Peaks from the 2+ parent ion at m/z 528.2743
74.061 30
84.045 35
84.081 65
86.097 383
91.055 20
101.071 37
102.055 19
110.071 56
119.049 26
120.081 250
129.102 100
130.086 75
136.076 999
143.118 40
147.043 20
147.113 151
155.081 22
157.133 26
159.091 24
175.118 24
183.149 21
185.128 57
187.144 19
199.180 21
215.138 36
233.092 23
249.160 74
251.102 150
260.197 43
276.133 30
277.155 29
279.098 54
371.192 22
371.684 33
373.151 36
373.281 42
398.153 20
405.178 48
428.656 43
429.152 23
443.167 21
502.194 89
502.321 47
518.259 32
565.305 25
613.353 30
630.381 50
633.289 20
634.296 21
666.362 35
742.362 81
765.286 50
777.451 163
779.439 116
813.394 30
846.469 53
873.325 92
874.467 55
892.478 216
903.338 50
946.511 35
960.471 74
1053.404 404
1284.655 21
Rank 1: YS[+27.9949]FQELIK
Chance of being right: 0.90
Modifications: formylation on S2; Calculated monoisotopic mass: 1054.5335 Da; Share of listed intensity explained: 62%; Backbone bonds with an ion: 7 of 7; Measured neutral mass: 1054.534 Da
Identified fragments:
74.061 30 unassigned
84.045 35 imm. E-H2O
84.081 65 imm. K-NH3
86.097 383 imm. L/I
91.055 20 unassigned
101.071 37 imm. Q
102.055 19 imm. E
110.071 56 unassigned
119.049 26 unassigned
120.081 250 imm. F
129.102 100 y1-H2O
130.086 75 y1-NH3
136.076 999 imm. Y
143.118 40 unassigned
147.043 20 unassigned
147.113 151 y1
155.081 22 unassigned
157.133 26 unassigned
159.091 24 unassigned
175.118 24 unassigned
183.149 21 unassigned
185.128 57 unassigned
187.144 19 unassigned
199.180 21 unassigned
215.138 36 unassigned
233.092 23 unassigned
249.160 74 unassigned
251.102 150 a2
260.197 43 y2
276.133 30 internal FQ
277.155 29 unassigned
279.098 54 b2
371.192 22 internal QEL
371.684 33 unassigned
373.151 36 unassigned
373.281 42 y3
398.153 20 unassigned
405.178 48 internal FQE
428.656 43 unassigned
429.152 23 unassigned
443.167 21 unassigned
502.194 89 unassigned
502.321 47 y4
518.259 32 internal FQEL
565.305 25 unassigned
613.353 30 y5-NH3
630.381 50 y5
633.289 20 unassigned
634.296 21 unassigned
666.362 35 unassigned
742.362 81 unassigned
765.286 50 unassigned
777.451 163 y6
779.439 116 unassigned
813.394 30 unassigned
846.469 53 unassigned
873.325 92 unassigned
874.467 55 y7-H2O
892.478 216 y7
903.338 50 unassigned
946.511 35 unassigned
960.471 74 unassigned
1053.404 404 unassigned
1284.655 21 unassigned

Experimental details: The material is from Flavobacterium johnsoniae. Sample conditions: strain: CJ1827 (streptomycin-resistant derivative of ATCC 17061); material: cell lysate; medium: Casitone Yeast Extract (CYE); extract: anti-GFP co-immunoprecipitation after DSSO cross-linking. Protease used: trypsin. The instrument was Q Exactive Plus. Fragments with a clear isotope pattern were recalculated as singly charged ions.